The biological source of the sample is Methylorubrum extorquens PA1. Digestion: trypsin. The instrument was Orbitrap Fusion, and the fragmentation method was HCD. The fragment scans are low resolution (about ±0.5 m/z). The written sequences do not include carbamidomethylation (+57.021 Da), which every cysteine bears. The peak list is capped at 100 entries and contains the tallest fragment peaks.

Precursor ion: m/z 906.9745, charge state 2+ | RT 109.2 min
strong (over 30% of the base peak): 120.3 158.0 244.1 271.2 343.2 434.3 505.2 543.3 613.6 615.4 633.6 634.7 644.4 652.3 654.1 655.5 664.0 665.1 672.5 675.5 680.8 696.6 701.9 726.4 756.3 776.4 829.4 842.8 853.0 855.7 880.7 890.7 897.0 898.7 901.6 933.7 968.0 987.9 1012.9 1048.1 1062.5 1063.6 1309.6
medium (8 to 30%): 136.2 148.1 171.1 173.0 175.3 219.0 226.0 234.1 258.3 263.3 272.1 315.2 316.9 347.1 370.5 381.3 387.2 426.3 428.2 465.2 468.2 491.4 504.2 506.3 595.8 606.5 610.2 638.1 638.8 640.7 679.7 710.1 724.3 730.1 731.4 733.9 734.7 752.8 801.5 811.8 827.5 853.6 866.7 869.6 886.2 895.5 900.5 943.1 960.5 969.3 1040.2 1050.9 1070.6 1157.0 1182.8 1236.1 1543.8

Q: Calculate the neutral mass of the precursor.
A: A neutral mass of 1811.934 Da follows from (m/z − 1.00728) × 2.

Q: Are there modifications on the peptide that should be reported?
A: Reportable modification: yes; carbamylation on the N-terminus.

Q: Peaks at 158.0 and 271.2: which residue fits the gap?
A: For a gap of 113.2, the match is leucine or isoleucine (L/I), with residue mass 113.1.

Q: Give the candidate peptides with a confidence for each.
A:
- [+43.0058]-NLYAFVETLIDKESK	very likely, 90%

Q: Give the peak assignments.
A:
imm(F): 120.3
imm(Y): 136.2
b1: 158.0
y2: 234.1
b2: 271.2
b3: 434.3
y4: 491.4
b4: 505.2
y5: 606.5
b5: 652.3
y8: 933.7
y9: 1062.5

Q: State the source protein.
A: NAD(P) transhydrogenase subunit alpha part 1 (KEC54_15500, A0AAX3WBF7), residues 334 to 348.

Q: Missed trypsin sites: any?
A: 1 skipped, after K12.